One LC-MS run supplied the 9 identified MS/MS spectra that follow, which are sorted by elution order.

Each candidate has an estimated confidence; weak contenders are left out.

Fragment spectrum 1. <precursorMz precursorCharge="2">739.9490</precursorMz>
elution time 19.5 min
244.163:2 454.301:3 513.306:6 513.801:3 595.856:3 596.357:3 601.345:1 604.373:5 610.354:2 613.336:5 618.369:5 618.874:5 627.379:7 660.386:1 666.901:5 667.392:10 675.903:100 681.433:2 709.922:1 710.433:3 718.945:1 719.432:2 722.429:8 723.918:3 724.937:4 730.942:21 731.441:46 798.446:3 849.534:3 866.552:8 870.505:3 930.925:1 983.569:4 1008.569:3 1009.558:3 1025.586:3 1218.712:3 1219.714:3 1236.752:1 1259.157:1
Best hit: VSAAQRGKARPLPK
Conf.: 0.90
Elemental formula: C64H115N23O17 | Matched intensity: 42% | Cleavages seen: 5 of 13 | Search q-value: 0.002 | Precursor neutral mass: 1477.883 Da
Assignments: 244.163 -> y2, 454.301 -> y4, 513.306 -> b10²⁺, 613.336 -> b6, 618.369 -> b12²⁺, 618.874 -> b12²⁺ isotope, 666.901 -> b13²⁺, 681.433 -> y6, 730.942 -> p-H2O²⁺, 731.441 -> p-NH3²⁺, 798.446 -> b8, 849.534 -> y8-NH3, 866.552 -> y8, 1008.569 -> b10-NH3, 1025.586 -> b10, 1218.712 -> b12-NH3, 1219.714 -> b12-NH3 isotope

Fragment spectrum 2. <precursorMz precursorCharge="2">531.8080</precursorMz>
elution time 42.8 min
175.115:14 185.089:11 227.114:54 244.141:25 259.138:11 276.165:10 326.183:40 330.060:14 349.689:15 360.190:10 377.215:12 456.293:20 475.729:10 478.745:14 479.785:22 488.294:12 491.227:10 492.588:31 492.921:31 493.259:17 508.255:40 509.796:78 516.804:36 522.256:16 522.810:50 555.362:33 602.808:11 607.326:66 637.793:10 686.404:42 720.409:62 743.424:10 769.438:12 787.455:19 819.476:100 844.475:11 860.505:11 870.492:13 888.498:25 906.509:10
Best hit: SRVIVMTTR
Conf.: 0.99
Elemental formula: C44H83N15O13S | Matched intensity: 67% | Cleavages seen: 8 of 8 | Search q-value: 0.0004 | Precursor neutral mass: 1061.601 Da
Assignments: 227.114 -> b2-NH3, 244.141 -> b2, 259.138 -> y2-NH3, 276.165 -> y2, 326.183 -> b3-NH3, 360.190 -> y3-NH3, 377.215 -> y3, 456.293 -> b4, 479.785 -> y8-NH3²⁺, 488.294 -> y8²⁺, 491.227 -> y4-NH3, 508.255 -> y4, 522.810 -> p-H2O²⁺, 555.362 -> b5, 607.326 -> y5, 686.404 -> b6, 720.409 -> y6, 769.438 -> b7-H2O, 787.455 -> b7, 819.476 -> y7, 860.505 -> a8, 870.492 -> b8-H2O, 888.498 -> b8

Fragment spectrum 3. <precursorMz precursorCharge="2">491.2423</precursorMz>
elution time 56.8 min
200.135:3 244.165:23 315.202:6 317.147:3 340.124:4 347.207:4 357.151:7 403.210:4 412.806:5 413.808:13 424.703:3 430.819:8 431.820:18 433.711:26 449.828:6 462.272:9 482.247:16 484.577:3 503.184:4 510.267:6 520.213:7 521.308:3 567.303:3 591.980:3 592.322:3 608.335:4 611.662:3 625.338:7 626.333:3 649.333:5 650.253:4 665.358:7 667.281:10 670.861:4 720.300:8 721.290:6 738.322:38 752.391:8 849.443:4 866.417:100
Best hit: GGGGQYFAKP
Conf.: 0.98
Elemental formula: C45H64N12O13 | Matched intensity: 68% | Cleavages seen: 5 of 9 | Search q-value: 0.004 | Precursor neutral mass: 980.470 Da
Assignments: 244.165 -> y2, 315.202 -> y3, 340.124 -> b5-NH3, 347.207 -> int(FAK), 357.151 -> b5, 424.703 -> b9-H2O²⁺, 433.711 -> b9²⁺, 462.272 -> y4, 503.184 -> b6-NH3, 510.267 -> int(YFAK), 520.213 -> b6, 625.338 -> y5, 650.253 -> b7-NH3, 667.281 -> b7, 720.300 -> b8-H2O, 721.290 -> b8-NH3, 738.322 -> b8, 866.417 -> b9

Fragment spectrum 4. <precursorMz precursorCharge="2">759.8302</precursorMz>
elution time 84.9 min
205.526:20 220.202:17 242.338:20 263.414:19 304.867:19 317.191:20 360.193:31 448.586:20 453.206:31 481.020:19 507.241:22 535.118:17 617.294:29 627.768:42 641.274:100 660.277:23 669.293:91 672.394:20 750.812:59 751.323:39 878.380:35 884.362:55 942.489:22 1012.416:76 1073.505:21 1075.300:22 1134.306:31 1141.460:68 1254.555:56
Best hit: YTLEQQDGMDRY
Conf.: 0.99
Elemental formula: C64H95N17O24S | Matched intensity: 72% | Cleavages seen: 7 of 11 | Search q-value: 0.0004 | Precursor neutral mass: 1517.646 Da
Assignments: 360.193 -> b3-H2O, 453.206 -> y3, 507.241 -> b4, 617.294 -> b5-H2O, 627.768 -> y10²⁺, 641.274 -> y5, 660.277 -> b11-H2O²⁺, 669.293 -> b11²⁺, 750.812 -> p-H2O²⁺, 751.323 -> p-NH3²⁺, 878.380 -> b7, 884.362 -> y7, 1012.416 -> y8, 1141.460 -> y9, 1254.555 -> y10

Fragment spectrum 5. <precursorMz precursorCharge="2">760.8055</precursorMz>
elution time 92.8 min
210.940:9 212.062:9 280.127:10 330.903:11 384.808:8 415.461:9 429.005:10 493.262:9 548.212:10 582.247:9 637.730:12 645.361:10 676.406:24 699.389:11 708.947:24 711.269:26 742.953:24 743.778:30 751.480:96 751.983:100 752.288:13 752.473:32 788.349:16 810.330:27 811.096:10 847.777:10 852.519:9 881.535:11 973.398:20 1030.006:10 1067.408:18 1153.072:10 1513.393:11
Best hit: NDFGNYNNQSSNF
Conf.: 0.90
Elemental formula: C64H85N19O25 | Matched intensity: 22% | Cleavages seen: 5 of 12 | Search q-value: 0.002 | Precursor neutral mass: 1519.596 Da
Assignments: 212.062 -> b2-H2O, 280.127 -> y2, 548.212 -> b5, 582.247 -> y5, 711.269 -> b6, 752.288 -> p-NH3²⁺, 810.330 -> y7, 973.398 -> y8, 1067.408 -> b9

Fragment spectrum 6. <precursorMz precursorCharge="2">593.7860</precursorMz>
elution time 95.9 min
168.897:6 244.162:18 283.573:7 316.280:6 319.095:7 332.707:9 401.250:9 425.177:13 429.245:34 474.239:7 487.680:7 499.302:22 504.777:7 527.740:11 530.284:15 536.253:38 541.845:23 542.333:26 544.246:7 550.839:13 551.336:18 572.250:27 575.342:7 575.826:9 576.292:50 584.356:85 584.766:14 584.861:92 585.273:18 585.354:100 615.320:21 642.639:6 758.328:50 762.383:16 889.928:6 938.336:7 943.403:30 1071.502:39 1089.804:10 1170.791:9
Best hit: (-17.03)-QQGQFWGQKP
Conf.: 0.99
Elemental formula: C55H75N15O15 | Matched intensity: 37% | Cleavages seen: 6 of 9 | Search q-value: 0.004 | Precursor neutral mass: 1185.557 Da
Assignments: 244.162 -> y2, 425.177 -> b4, 429.245 -> y4, 474.239 -> y8²⁺, 527.740 -> b9-NH3²⁺, 536.253 -> b9²⁺, 544.246 -> a5, 572.250 -> b5, 585.273 -> p-NH3²⁺, 615.320 -> y5, 758.328 -> b6, 762.383 -> y6, 943.403 -> b8, 1071.502 -> b9

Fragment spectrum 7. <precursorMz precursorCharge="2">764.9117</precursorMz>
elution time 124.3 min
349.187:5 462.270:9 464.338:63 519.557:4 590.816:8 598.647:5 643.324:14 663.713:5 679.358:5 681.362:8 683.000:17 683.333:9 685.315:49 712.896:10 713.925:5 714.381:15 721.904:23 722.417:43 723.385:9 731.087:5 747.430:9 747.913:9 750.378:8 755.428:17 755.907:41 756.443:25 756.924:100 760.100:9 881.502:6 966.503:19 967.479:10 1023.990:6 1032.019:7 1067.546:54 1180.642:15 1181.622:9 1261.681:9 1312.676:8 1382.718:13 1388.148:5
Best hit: (-17.03)-QRAITGASLADIMAK
Conf.: 0.90
Elemental formula: C65H113N19O21S | Matched intensity: 26% | Cleavages seen: 5 of 14 | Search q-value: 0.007 | Precursor neutral mass: 1527.809 Da
Assignments: 349.187 -> y3, 462.270 -> y4, 590.816 -> b12²⁺, 681.362 -> b7, 683.333 -> b14-NH3²⁺, 750.378 -> b8-H2O, 755.907 -> p-H2O²⁺, 1067.546 -> b11, 1180.642 -> b12, 1261.681 -> y13, 1382.718 -> b14

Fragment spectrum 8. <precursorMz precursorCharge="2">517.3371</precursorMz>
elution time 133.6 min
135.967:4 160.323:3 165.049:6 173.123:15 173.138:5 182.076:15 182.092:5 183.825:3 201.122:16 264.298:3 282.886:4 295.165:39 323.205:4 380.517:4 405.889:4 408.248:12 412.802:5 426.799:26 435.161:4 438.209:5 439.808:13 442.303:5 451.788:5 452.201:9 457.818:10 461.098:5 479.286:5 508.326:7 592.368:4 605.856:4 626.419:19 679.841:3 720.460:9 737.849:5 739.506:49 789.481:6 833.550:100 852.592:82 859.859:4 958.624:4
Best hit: TVIKLAILY
Conf.: 0.99
Elemental formula: C51H88N10O12 | Matched intensity: 70% | Cleavages seen: 7 of 8 | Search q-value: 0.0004 | Precursor neutral mass: 1032.660 Da
Assignments: 201.122 -> b2, 295.165 -> y2, 408.248 -> y3, 426.799 -> b8²⁺, 442.303 -> b4, 479.286 -> y4, 508.326 -> p-H2O²⁺, 592.368 -> y5, 626.419 -> b6, 720.460 -> y6, 739.506 -> b7, 833.550 -> y7, 852.592 -> b8

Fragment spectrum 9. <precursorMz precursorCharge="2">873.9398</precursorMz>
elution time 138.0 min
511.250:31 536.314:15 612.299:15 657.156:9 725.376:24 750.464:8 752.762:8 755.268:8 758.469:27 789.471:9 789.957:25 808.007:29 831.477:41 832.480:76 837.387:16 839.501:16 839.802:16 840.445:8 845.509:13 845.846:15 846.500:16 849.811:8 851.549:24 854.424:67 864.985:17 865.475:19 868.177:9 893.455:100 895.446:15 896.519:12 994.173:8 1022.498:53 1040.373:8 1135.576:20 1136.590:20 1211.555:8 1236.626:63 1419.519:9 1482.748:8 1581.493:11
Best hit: DPANITLEPMEIRTF
Conf.: 0.90
Elemental formula: C77H123N19O25S | Matched intensity: 46% | Cleavages seen: 5 of 14 | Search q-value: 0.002 | Precursor neutral mass: 1745.865 Da
Assignments: 511.250 -> b5, 536.314 -> y4, 612.299 -> b6, 725.376 -> b7, 837.387 -> b8-NH3, 854.424 -> b8, 893.455 -> y7, 1022.498 -> y8, 1135.576 -> y9, 1211.555 -> b11, 1236.626 -> y10

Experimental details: Source organism: Homo sapiens. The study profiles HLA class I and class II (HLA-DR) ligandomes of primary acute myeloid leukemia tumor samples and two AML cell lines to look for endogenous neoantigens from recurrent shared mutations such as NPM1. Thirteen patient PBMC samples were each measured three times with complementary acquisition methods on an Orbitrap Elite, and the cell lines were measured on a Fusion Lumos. Conditions of this sample: material: peripheral blood mononuclear cells; clinical group: acute myeloid leukemia; extract: HLA-bound peptides (immunoprecipitation). No protease was added before measurement. Fragmentation by CID.